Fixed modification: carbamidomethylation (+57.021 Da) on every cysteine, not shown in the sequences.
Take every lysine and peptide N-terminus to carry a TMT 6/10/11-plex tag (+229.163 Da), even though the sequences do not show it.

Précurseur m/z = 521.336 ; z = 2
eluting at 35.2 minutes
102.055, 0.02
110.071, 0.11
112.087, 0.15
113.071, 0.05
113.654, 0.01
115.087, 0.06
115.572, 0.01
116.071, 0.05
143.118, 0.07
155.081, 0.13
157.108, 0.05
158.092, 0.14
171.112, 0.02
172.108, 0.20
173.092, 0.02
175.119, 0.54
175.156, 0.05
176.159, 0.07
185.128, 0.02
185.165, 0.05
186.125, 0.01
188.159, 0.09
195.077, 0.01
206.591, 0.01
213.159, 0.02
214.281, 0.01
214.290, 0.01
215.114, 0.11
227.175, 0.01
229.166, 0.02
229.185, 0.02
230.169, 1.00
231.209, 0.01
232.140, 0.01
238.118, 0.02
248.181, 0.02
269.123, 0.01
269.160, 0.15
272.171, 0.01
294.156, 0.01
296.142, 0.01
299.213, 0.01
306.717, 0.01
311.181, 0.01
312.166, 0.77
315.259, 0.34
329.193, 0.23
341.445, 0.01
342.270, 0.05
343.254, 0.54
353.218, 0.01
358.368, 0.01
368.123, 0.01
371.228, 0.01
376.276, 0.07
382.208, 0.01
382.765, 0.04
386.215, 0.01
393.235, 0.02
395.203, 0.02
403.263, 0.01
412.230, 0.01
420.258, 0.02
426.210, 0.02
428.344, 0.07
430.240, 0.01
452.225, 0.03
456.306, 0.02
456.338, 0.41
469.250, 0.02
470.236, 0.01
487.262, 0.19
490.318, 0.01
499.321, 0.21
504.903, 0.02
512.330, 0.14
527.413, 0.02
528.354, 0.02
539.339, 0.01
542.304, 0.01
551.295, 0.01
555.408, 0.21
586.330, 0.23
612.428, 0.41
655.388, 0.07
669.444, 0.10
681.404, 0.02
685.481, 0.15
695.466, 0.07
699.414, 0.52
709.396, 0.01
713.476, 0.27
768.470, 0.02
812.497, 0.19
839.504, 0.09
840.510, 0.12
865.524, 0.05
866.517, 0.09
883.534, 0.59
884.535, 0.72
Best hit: ILVGTPGR (0.85); IIVGTPGR (0.15)
Calculated monoisotopic mass: 1040.6545 Da
Cleavages seen: 7 of 7
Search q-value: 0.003
Peptide ends: one end was not made by the enzyme
Stretches of unproven order: none
Peak labels (top candidate):
- y1, 175.119
- y2, 232.140
- y3, 329.193
- y4, 430.240
- y5, 487.262
- y6, 586.330
- y7, 699.414
- b1, 343.254
- b2, 456.338
- b3, 555.408
- b4, 612.428
- b5, 713.476
- y1-18, 157.108
- y1-17, 158.092
- y2-17, 215.114
- y3-18, 311.181
- y3-17, 312.166
- y4-18, 412.230
- y5-18, 469.250
- y5-17, 470.236
- y7-18, 681.404
- b5-18, 695.466
- a1, 315.259
- a2, 428.344
- a3, 527.413
- a5, 685.481
- parent-18^2, 512.330
- int. PG, 155.081
- int. LV-28, 185.165
- int. LV, 213.159
- int. LVGT, 371.228
- imm R-17, 112.087
- tag ion, 230.169

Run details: Species: Homo sapiens. Conditions of this sample: strain: A549; material: cells; time: 3 days after transfection; medium: DMEM with 10% fetal calf serum; mixed conditions: siControl and siKMT9alpha knock-down, 4 replicates each. The protease used was trypsin. Fragmentation was carried out by HCD, with Q Exactive as the instrument.